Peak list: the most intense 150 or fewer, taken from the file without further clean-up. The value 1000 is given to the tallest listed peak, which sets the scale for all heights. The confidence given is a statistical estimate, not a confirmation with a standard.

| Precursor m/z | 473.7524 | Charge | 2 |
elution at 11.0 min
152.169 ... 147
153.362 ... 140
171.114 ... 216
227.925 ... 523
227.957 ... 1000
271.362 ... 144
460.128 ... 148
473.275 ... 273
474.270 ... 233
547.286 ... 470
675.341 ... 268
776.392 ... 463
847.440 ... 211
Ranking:
  VATQGDTVR: firm, 99%
Modifications: none
Chemical formula: C38H67N13O15
Theoretical neutral mass: 945.4880 Da
Mass error: +2.4 ppm
Neutral mass: 945.490 Da
Annotated peaks:
171.114,b(2)
547.286,y(5)
675.341,y(6)
776.392,y(7)
847.440,y(8)

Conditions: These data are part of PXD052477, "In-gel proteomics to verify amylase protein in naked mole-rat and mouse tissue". Species in the dataset: Mus musculus and Heterocephalus glaber. Sample conditions: extract: in-gel tryptic digest. Enzyme used for proteolysis: trypsin. Data were collected with HCD fragmentation on Orbitrap Exploris 480.